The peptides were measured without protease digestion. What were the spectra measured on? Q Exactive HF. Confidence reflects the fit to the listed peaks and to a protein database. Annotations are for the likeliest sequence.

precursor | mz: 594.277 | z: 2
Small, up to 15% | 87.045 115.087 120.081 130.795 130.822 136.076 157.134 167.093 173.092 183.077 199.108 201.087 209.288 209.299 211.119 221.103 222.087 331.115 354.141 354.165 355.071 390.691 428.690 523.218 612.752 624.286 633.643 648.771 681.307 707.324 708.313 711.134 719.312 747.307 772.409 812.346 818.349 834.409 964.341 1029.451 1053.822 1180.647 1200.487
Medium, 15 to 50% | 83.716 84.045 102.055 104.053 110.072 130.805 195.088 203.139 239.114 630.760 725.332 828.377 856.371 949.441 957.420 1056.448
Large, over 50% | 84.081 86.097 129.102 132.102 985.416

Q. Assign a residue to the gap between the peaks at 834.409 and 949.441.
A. Gap of 115.032 observed, consistent with residue mass 115.027 for aspartate (D).

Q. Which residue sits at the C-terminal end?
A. It is leucine or isoleucine (L/I).

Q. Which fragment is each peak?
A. y1 +L 132.102, y2 +A 203.139, y7 834.409, y8 +D 949.441, b2 +TH 239.114, b3 +D 354.141, b5 +RN 624.286, b6 +T 725.332, b7 +M 856.371, b7²⁺ 428.690, b8 +E 985.416, b9 +A 1056.448, b2-H2O 221.103, b6-H2O 707.324, b6-NH3 708.313, b6-H2O²⁺ 354.165, a2 211.119, a7 828.377, a8 957.420, int EA-CO 173.092, int EA-H2O 183.077, int EA 201.087, E-H2O immonium 84.045, L/I immonium 86.097, E immonium 102.055, M immonium 104.053, H immonium 110.072

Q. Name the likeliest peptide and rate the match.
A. THDRNTMEAL
Conf.: very high, 99%

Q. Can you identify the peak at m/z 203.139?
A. m/z: 203.139 | Ion: y2 | Description: the last 2 residues (AL), charge 1+